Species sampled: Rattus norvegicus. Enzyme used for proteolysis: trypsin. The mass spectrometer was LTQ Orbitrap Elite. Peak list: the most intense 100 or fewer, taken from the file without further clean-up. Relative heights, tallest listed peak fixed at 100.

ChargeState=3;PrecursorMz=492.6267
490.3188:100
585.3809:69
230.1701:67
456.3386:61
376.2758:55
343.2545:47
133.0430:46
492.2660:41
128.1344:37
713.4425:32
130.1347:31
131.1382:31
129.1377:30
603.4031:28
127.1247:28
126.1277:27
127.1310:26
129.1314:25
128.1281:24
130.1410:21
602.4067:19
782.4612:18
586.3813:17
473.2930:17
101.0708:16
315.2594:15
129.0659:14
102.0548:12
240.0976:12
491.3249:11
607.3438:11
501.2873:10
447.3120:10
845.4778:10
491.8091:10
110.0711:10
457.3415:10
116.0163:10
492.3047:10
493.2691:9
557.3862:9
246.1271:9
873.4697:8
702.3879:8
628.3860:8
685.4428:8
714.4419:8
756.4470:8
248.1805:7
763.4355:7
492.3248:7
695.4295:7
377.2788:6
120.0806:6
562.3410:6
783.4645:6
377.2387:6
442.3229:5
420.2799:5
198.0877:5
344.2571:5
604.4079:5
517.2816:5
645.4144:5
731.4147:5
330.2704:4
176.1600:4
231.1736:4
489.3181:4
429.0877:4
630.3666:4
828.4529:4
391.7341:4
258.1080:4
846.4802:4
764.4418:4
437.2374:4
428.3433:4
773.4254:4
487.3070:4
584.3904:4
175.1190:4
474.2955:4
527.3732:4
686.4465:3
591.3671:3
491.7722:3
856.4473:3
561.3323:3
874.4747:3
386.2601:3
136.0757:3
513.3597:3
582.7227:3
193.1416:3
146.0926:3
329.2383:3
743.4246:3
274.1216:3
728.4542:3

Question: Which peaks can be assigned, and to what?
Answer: 490.3188: y2, 585.3809: b3, 230.1701: cleaved tag, 456.3386: b2, 376.2758: y1, 343.2545: b1, 133.0430: imm(C(cam)), 128.1344: reporter ion, 713.4425: b4, 130.1347: reporter ion, 131.1382: reporter ion, 129.1377: reporter ion, 603.4031: y3, 127.1247: reporter ion, 126.1277: reporter ion, 127.1310: reporter ion, 129.1314: reporter ion, 128.1281: reporter ion, 130.1410: reporter ion, 586.3813: b3 13C, 473.2930: y2-NH3, 101.0708: imm(Q), 315.2594: a1, 102.0548: imm(E), 240.0976: EQ-H2O internal, 491.3249: y2 13C, 845.4778: a5, 457.3415: b2 13C, 557.3862: a3, 246.1271: C(+57.02)L-CO internal, 873.4697: b5, 685.4428: a4, 714.4419: b4 13C, 763.4355: y4, 695.4295: b4-H2O, 377.2788: y1 13C, 344.2571: b1 13C, 604.4079: y3 13C, 231.1736: cleaved tag 13C, 258.1080: EQ internal, 846.4802: a5 13C, 764.4418: y4 13C, 428.3433: a2, 474.2955: y2-NH3 13C, 686.4465: a4 13C, 856.4473: b5-NH3, 874.4747: b5 13C, 274.1216: C(+57.02)L internal

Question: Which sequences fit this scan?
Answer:
#1 (+229.16)-IIEQC(+57.02)LNK(+229.16), 99%